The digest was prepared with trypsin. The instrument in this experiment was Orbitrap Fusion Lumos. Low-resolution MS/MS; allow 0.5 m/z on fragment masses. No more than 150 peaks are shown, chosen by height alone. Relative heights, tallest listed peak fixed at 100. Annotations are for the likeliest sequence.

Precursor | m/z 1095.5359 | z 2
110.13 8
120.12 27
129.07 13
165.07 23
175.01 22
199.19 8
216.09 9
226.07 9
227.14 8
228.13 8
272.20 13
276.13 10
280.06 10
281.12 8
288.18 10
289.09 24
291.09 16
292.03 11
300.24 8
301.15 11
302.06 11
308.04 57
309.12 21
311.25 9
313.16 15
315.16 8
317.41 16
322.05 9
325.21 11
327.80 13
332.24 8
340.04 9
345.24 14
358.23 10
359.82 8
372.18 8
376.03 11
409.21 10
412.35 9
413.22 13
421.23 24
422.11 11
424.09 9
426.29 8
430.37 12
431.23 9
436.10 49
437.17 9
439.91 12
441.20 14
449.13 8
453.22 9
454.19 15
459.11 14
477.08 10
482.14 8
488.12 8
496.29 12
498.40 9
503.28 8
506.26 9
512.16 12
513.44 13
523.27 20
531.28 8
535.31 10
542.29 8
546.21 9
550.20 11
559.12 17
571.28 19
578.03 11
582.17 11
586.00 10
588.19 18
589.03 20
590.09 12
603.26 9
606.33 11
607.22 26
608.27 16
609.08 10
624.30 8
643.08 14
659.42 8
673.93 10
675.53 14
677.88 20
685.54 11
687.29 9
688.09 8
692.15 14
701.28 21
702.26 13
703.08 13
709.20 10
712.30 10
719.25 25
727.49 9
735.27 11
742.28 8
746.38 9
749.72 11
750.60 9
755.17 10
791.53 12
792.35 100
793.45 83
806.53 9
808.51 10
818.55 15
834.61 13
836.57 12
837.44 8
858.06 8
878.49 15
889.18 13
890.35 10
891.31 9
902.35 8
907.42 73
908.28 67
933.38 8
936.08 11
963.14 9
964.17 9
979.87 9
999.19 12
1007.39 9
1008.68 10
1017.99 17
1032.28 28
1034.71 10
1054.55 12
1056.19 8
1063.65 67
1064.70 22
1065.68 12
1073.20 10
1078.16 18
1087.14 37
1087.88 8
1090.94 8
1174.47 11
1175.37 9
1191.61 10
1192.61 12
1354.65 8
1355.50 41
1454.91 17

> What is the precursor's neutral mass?
Neutral mass = 2 × (m/z − 1.00728) = 2189.057 Da.

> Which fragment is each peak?
175.01 y1, 322.05 y2, 421.23 y3, 550.20 y4, 607.22 y5, 735.27 y6, 792.35 y7, 907.42 y8, 1063.65 y10, 1191.61 y11, 1354.65 y12, 727.49 y13^2+, 308.04 b2, 436.10 b3, 624.30 b5, 719.25 b6-H2O, 280.06 a2, 523.27 b4 or y10-H2O^2+, 437.17 b3 isotope, 1064.70 y10 isotope

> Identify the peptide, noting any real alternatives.
#1 FC(cam)QSTIVYQGVDGKGEVFR (confident)

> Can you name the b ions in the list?
b2, b3 and b5.

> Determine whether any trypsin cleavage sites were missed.
1; cleavage was missed after K14.